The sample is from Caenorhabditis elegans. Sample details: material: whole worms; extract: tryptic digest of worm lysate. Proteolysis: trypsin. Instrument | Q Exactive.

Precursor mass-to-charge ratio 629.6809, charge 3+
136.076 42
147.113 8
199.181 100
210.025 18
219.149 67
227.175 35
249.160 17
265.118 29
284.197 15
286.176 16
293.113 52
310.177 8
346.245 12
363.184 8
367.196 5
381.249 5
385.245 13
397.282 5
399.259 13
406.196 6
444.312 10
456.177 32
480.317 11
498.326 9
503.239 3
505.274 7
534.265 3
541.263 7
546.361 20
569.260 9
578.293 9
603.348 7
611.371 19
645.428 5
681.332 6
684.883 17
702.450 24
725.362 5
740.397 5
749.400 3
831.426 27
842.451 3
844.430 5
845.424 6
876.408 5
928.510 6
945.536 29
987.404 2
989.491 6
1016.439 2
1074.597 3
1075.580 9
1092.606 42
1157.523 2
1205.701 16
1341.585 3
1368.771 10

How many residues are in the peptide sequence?
16 residues long.

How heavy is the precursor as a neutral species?
By the relation M = (m/z − 1.00728) × 3, M is 1886.021 Da.

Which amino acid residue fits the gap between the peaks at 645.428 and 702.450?
Observed 57.022, residue mass 57.021, matched to glycine (G).

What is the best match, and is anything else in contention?
LIYEYLFNEGVTVAKK
Confidence: very high
Not ruled out: none in contention

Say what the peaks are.
136.076 is imm. Y; 147.113 is y1; 199.181 is a2; 227.175 is b2; 265.118 is int YE-28; 293.113 is int YE; 346.245 is y3; 406.196 is int IYE; 456.177 is int YEY; 546.361 is y5; 569.260 is int IYEY; 603.348 is y11^2; 645.428 is y6; 684.883 is y12^2; 702.450 is y7; 740.397 is y13-18^2; 749.400 is y13^2; 928.510 is y9-17; 945.536 is y9; 1074.597 is y10-18; 1075.580 is y10-17; 1092.606 is y10

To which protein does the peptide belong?
Plectin/eS10 N-terminal domain-containing protein (rps-10, O01869), residues 10 to 25.

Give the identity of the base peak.
What appears at m/z 199.181 is a2, namely the first 2 residues (LI), charge 1+, minus CO.